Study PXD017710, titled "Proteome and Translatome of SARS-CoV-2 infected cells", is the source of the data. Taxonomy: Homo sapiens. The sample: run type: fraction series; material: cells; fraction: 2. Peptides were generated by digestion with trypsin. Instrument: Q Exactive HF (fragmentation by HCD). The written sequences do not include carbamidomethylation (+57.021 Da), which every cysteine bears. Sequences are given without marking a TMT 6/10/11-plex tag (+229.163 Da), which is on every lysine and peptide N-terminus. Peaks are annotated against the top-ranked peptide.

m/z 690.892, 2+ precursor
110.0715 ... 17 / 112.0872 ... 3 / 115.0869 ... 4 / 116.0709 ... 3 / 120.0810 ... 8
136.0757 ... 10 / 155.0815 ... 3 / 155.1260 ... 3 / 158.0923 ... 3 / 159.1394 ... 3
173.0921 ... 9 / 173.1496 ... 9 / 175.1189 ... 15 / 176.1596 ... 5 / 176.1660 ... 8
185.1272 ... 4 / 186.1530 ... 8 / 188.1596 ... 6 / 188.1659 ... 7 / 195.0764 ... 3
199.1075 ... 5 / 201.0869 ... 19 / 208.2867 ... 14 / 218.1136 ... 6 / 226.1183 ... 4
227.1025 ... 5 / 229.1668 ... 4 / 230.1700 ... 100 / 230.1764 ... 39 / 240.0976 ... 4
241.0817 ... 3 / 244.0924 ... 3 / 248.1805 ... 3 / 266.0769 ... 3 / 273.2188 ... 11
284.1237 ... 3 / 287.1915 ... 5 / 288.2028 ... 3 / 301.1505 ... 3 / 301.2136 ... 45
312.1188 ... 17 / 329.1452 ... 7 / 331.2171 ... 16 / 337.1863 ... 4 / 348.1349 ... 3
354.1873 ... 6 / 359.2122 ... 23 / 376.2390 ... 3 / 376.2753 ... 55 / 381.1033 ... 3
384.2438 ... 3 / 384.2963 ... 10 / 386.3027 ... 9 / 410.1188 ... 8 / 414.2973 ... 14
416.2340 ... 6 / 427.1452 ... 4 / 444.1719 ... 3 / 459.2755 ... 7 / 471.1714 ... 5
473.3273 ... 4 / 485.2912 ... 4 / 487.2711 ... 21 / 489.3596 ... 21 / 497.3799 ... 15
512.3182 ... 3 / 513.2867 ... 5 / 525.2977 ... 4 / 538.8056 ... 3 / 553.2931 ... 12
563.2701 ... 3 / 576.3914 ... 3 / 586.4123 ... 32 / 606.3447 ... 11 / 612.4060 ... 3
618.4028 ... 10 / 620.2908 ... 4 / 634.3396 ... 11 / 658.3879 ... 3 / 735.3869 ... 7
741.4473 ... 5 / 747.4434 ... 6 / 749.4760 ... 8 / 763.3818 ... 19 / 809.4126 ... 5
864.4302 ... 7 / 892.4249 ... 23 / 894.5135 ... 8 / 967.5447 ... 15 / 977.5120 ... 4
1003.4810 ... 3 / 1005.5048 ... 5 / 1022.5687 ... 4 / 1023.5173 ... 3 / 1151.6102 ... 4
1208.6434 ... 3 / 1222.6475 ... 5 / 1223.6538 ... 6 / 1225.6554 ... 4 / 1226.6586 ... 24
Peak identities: [(120.0810, "imm F"), (230.1700, "tag ion"), (331.2171, "a1+"), (359.2122, "b1+"), (376.2753, "y1+"), (459.2755, "a2+"), (487.2711, "b2+"), (489.3596, "y2+"), (606.3447, "a3+"), (618.4028, "y3+"), (634.3396, "b3+"), (735.3869, "a4+"), (747.4434, "y4+"), (763.3818, "b4+"), (864.4302, "a5+"), (892.4249, "b5+"), (894.5135, "y5+"), (977.5120, "a6+"), (1005.5048, "b6+"), (1022.5687, "y6+")]
ID: EQFEELK - 0.85; alternatively EQFEEIK - 0.15
Explained intensity: 38%
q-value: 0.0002
Neutral mass: 1379.769 Da
Order not shown by the fragments: none